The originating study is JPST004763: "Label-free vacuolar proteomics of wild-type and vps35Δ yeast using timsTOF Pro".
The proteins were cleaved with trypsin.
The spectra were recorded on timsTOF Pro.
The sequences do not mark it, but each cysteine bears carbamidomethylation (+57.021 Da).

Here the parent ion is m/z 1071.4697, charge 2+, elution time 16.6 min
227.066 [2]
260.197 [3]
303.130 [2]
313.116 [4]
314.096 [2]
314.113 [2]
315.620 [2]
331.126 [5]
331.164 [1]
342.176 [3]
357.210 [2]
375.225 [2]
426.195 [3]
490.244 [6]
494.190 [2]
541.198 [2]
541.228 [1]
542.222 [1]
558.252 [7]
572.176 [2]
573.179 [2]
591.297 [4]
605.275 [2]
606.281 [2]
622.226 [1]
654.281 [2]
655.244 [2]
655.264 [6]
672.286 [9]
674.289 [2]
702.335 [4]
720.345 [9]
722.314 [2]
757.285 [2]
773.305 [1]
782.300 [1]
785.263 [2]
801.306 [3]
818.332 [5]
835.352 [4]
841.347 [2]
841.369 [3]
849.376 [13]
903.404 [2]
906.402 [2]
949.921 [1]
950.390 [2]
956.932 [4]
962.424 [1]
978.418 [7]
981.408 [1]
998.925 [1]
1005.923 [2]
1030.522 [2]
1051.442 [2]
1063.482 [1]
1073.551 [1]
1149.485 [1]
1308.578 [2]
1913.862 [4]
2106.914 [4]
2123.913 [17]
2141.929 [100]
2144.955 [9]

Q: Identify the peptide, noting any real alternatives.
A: NDTLNNYDTLEEETDDLK
Confidence: firm

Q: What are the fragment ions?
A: y2 = 260.197 | a3 = 303.130 | b3-H2O = 313.116 | b3-NH3 = 314.096 | b3 = 331.126 | int. LNN = 342.176 | y3-H2O = 357.210 | y3 = 375.225 | b4-H2O = 426.195 | y4 = 490.244 | int. NYDT = 494.190 | b5-NH3 = 541.228 | b5 = 558.252 | y5 = 591.297 | b6-H2O = 654.281 | b6-NH3 = 655.264 | b6 = 672.286 | y6-H2O = 702.335 | y6 = 720.345 | b7-NH3 = 818.332 | b7 = 835.352 | y14-NH3++ = 841.347 | y7 = 849.376 | y15++ = 906.402 | b8 = 950.390 | y16++ = 956.932 | y8 = 978.418 | y17-NH3++ = 1005.923 | b9 = 1051.442 | precursor = 2141.929

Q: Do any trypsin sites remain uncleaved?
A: None present.

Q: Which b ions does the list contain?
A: b3, b5, b6, b7, b8 and b9.